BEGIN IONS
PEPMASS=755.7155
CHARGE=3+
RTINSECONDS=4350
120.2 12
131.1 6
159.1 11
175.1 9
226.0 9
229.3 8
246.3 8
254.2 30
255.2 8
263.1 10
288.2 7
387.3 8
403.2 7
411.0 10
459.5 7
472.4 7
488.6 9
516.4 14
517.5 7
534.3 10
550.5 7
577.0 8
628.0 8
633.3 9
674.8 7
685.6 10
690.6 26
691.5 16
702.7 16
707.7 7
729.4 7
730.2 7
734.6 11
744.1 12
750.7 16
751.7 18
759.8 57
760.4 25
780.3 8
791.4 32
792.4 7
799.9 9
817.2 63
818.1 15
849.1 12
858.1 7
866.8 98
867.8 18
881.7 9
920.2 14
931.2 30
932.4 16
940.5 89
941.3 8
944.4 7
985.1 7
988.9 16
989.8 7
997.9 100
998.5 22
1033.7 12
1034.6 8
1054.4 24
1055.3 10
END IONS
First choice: GTLDFVDNRVDNQTGTMLLR
Match confidence: 99%
Precursor error: +1.2 ppm | Intensity explained: 62% | Cleavages seen: 11 of 19 | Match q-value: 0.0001 | Precursor neutral mass: 2264.125 Da
Peak identities: 120.2 = imm. F, 131.1 = a2+, 159.1 = b2+, 175.1 = y1+, 254.2 = b3-H2O+, 288.2 = y2+, 387.3 = b4+, 516.4 = b5-H2O+, 534.3 = b5+, 550.5 = b10-H2O++, 633.3 = b6+ or y5+, 690.6 = y6+, 702.7 = y12++, 759.8 = y13++, 791.4 = y7+, 792.4 = y7+ 13C, 817.2 = y14++ or b15++, 866.8 = y15++, 931.2 = y16-H2O++, 940.5 = y16++, 997.9 = y17++, 1033.7 = y9+, 1034.6 = y9+ 13C, 1054.4 = y18++

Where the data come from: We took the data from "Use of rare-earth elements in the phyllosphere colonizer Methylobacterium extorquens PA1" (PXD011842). organism=Methylorubrum extorquens PA1. The sample: strain: PA1; material: bacterial cells; setting: in planta (Arabidopsis thaliana phyllosphere). Enzyme: trypsin. How were the spectra acquired? On Orbitrap Fusion, using HCD. Fragment m/z values are accurate only to about 0.5.